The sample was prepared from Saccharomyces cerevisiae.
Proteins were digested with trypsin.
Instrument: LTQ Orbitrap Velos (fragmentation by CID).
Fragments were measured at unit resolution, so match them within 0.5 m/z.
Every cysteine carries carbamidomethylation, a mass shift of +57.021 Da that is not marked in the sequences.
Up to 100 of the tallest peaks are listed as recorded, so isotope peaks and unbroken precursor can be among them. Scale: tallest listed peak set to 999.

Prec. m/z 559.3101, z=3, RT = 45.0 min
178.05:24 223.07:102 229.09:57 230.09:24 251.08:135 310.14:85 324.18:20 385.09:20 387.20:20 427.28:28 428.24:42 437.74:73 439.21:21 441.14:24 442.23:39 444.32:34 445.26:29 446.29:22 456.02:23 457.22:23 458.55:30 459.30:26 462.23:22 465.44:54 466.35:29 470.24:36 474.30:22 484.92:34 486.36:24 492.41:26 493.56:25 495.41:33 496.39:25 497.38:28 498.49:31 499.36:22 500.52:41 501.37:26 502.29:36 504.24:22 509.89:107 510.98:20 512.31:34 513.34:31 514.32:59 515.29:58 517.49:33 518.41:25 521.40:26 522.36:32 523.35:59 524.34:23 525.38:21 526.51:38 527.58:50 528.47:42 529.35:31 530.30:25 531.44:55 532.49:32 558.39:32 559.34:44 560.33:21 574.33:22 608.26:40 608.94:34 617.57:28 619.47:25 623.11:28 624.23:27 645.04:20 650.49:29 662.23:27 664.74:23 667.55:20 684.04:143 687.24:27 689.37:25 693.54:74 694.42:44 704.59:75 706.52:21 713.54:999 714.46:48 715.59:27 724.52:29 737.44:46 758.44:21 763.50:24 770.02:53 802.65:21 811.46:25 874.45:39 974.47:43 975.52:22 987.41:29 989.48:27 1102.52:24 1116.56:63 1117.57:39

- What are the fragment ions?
  310.14 (y2 +YK); 439.21 (y3 +E); 737.44 (y6 +NAI); 874.45 (y7 +H); 989.48 (y8 +D); 1102.52 (y9 +L); 713.54 (y12 2+ +PII); 251.08 (b2 +HI); 574.33 (b5 +PII); 684.04 (b12 2+); 223.07 (a2)

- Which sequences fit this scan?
  HIPIILDHNAIEYK [0.99]

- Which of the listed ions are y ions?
  y2, y3, y6, y7, y8, y9 and y12.

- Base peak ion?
  Assignment for m/z 713.54: y12 2+, i.e. the last 12 residues (PIILDHNAIEYK), charge 2+.